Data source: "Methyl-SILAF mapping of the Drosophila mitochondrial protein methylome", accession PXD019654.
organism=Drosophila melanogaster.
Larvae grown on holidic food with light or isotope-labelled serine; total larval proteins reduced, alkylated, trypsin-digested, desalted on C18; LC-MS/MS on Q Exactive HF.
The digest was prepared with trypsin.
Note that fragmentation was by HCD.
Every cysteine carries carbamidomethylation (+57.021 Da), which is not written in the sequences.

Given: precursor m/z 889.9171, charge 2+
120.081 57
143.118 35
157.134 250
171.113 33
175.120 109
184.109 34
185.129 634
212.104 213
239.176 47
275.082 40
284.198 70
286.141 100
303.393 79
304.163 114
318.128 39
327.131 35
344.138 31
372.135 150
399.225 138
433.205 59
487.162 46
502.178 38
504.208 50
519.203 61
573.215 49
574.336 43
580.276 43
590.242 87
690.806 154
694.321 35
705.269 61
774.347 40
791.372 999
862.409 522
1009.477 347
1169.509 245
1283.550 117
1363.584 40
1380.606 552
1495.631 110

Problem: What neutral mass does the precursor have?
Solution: It is 1777.820 Da, since (m/z − 1.00728) × 2 gives that value.

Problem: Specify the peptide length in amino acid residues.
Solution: Peptide length = 15 residues.

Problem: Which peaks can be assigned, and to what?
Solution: 120.081 is imm F, 143.118 is internal AV-CO, 157.134 is a2, 171.113 is internal AV, 175.120 is y1, 184.109 is internal PN-CO, 185.129 is b2, 212.104 is internal PN, 275.082 is internal NC, 284.198 is b3, 286.141 is internal AVD, 304.163 is y2, 327.131 is internal DPN, 372.135 is internal PNC, 399.225 is b4, 433.205 is y3, 487.162 is internal DPNC, 519.203 is internal PNCF, 580.276 is y4, 590.242 is internal PNCFA, 690.806 is y11++, 694.321 is y5, 774.347 is y6-NH3, 791.372 is y6, 862.409 is y7, 1009.477 is y8, 1169.509 is y9, 1283.550 is y10, 1363.584 is y11-NH3, 1380.606 is y11, 1495.631 is y12

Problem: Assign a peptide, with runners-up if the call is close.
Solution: IAVDPNCFAPNFEER (prob. 0.99)

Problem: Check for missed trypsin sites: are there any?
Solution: No missed cleavages.

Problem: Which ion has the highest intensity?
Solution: The peak at m/z 791.372 comes from y6, that is, the last 6 residues (PNFEER), charge 1+.

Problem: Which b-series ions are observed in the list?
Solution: b2, b3 and b4.